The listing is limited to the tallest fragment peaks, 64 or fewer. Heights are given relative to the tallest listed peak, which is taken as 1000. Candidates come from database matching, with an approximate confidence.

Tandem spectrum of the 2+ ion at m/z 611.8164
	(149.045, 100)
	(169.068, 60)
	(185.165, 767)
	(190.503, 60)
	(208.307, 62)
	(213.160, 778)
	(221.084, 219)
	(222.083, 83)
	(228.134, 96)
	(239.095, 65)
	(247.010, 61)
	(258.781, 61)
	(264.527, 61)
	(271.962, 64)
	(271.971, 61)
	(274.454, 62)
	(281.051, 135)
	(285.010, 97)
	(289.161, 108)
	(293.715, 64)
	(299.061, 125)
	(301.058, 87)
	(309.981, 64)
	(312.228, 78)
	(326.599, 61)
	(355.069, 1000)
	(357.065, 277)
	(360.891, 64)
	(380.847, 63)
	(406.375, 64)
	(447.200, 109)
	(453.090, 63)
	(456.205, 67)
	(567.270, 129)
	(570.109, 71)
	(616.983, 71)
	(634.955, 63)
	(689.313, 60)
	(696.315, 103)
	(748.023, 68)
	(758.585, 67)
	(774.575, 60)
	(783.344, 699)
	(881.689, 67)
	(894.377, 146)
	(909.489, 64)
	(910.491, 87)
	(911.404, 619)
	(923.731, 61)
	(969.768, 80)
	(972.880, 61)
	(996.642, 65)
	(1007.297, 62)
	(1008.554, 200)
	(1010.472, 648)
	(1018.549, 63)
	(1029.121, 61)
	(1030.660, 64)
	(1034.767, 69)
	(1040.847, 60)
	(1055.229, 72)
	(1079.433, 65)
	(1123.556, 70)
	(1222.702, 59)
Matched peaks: 289.161 -> y(2) +NR, 567.270 -> y(4) +FM, 696.315 -> y(5) +E, 783.344 -> y(6) +S, 911.404 -> y(7) +Q, 456.205 -> y(7)²⁺, 1010.472 -> y(8) +V, 1123.556 -> y(9) +L, 213.160 -> b(2) +VL, 312.228 -> b(3) +V, 894.377 -> y(7)-NH3, 447.200 -> y(7)-H2O²⁺, 185.165 -> a(2), 228.134 -> internal-VQ
Peptide call: VLVQSEFMNR
Chance of being right: 99%
Modifications: none
Chemical formula: C53H87N15O16S
Monoisotopic mass: 1221.6176 Da
Precursor error: +0.5 ppm
Matched intensity: 47%
Protein's organism: Chlamydomonas reinhardtii
Residues whose order the peaks leave open: F7-M8, N9-R10

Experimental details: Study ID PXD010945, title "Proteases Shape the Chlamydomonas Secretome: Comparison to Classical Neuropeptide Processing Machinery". Species: Chlamydomonas reinhardtii. Sample details: material: soluble secretome of mating gametes; extract: SDS-PAGE gel slice, tryptic digest. For digestion, trypsin was used. The experiment used Orbitrap Fusion as its mass spectrometer.